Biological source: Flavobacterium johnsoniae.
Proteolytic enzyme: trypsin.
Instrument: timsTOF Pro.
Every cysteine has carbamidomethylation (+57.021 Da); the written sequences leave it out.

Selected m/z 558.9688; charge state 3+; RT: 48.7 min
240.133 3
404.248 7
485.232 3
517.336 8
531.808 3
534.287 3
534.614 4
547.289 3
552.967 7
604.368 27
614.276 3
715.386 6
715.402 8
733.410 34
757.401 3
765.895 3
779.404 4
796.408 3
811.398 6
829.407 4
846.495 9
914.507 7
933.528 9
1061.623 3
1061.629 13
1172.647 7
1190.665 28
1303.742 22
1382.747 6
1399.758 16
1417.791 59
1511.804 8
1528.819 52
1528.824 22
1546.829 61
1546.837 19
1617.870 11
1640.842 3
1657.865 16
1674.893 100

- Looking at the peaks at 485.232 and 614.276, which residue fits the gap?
  The residue mass of glutamate (E) is 129.043, which matches the gap of 129.044.

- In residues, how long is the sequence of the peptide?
  Length: 15 residues.

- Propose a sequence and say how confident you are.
  GAENLEKSLESLKEK
Match confidence: confident

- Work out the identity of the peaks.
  [(404.248, "y3 +KEK"), (517.336, "y4 +L"), (604.368, "y5 +S"), (733.410, "y6 +E"), (846.495, "y7 +L"), (933.528, "y8 +S"), (1061.623, "y9 +K"), (1190.665, "y10 +E"), (1303.742, "y11 +L"), (1417.791, "y12 +N"), (1546.829, "y13 +E"), (1617.870, "y14 +A"), (485.232, "b5"), (614.276, "b6 +E"), (829.407, "b8 +KS"), (1399.758, "b13"), (715.402, "y6-18"), (1172.647, "y10-18"), (1528.819, "y13-18"), (811.398, "b8-18"), (552.967, "p-18^3"), (1674.893, "p")]

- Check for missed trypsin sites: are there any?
  No cut occurred after K7 and K13, so the count is 2.

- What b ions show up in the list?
  b5, b6, b8 and b13.

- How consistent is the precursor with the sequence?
  We calculate m/z 558.9685, so the error is +0.6 ppm.